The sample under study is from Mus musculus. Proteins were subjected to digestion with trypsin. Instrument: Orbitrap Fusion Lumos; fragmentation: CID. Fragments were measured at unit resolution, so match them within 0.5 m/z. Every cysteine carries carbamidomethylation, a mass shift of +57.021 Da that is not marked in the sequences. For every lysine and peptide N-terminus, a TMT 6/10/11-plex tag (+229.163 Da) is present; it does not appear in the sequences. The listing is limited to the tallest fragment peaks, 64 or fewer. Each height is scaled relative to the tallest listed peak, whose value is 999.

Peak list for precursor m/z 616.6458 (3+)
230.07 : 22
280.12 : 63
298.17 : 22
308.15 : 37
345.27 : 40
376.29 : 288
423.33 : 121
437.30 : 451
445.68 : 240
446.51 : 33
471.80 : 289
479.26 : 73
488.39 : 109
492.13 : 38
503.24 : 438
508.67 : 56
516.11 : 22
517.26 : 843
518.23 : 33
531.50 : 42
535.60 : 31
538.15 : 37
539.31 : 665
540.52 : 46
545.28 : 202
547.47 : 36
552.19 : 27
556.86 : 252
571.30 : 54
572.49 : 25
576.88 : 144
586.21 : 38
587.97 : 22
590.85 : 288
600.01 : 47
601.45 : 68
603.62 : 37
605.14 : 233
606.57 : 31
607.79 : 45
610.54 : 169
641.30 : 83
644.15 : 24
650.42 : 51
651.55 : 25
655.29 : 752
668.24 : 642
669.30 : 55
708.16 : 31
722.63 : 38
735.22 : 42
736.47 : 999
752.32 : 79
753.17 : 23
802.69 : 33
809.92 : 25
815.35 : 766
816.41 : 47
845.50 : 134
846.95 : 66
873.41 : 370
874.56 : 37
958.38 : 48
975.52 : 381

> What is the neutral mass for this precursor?
1846.916 Da, obtained as 3 × (m/z − 1.00728).

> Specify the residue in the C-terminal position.
It is lysine (K).

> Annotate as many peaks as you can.
b1 at 345.27, y1 at 376.29, b5^2 at 437.30, y5^2 at 488.39, b2 at 492.13, b6^2 at 517.26, y2 at 539.31, y6^2 at 556.86, b7^2 at 590.85, b3 at 605.14, precursor-H2O^3 at 610.54, y3-H2O at 650.42, y3-H2O M+1 at 651.55, b8^2 at 655.29, y3 at 668.24, y3 M+1 at 669.30, b4 at 736.47, y9^2 at 752.32, y4 at 815.35, y4 M+1 at 816.41, b5 at 873.41, b5 M+1 at 874.56, y5 at 975.52

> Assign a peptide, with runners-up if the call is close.
DFIMHCFEYK (99%)

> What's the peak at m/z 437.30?
m/z 437.30: b5^2, the first 5 residues (DFIMH), charge 2+.

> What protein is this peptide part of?
Peroxisomal coenzyme A diphosphatase NUDT7 (Nudt7, Q99P30), residues 169 to 178.

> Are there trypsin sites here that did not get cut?
None were missed.

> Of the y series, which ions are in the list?
y1, y2, y3, y4, y5, y6 and y9.